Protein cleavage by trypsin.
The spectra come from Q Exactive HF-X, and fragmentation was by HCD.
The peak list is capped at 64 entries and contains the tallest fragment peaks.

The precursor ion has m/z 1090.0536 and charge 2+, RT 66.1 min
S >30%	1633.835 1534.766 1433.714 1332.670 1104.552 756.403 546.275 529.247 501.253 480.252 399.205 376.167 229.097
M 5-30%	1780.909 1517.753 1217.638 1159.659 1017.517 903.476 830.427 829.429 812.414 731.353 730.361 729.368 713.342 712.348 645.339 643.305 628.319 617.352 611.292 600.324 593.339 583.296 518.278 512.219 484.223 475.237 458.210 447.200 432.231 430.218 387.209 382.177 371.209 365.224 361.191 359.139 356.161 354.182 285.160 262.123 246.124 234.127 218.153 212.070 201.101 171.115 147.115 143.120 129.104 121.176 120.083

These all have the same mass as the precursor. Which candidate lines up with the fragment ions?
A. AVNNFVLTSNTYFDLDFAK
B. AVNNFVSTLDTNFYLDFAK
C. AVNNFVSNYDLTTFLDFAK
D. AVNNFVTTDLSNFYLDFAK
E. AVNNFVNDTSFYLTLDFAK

AVNNFVTTDLSNFYLDFAK, labeled D.

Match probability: 99%
Matched peaks: {"546.28": "b5", "1534.77": "y13", "376.17": "int(NNF)", "229.10": "int(NN)", "529.25": "b5-NH3", "1633.84": "y14", "1104.55": "y9", "1433.71": "y12", "480.25": "y4", "399.21": "b4", "1332.67": "y11", "756.40": "y6", "1217.64": "y10", "593.34": "y5", "365.22": "y3", "628.32": "b6-NH3", "518.28": "a5", "512.22": "int(SNFY)", "475.24": "int(VNNF)", "285.16": "b3", "171.12": "b2", "382.18": "b4-NH3", "1017.52": "y8", "645.34": "b6", "143.12": "a2", "218.15": "y2", "903.48": "y7", "120.08": "imm(F)", "147.12": "y1", "262.12": "int(NF)", "361.19": "int(NFV)", "729.37": "b7-NH3", "617.35": "a6", "234.13": "int(NF-CO)", "201.10": "int(NN-CO)", "1780.91": "y15", "129.10": "y1-H2O", "829.43": "b8-H2O", "371.21": "a4"}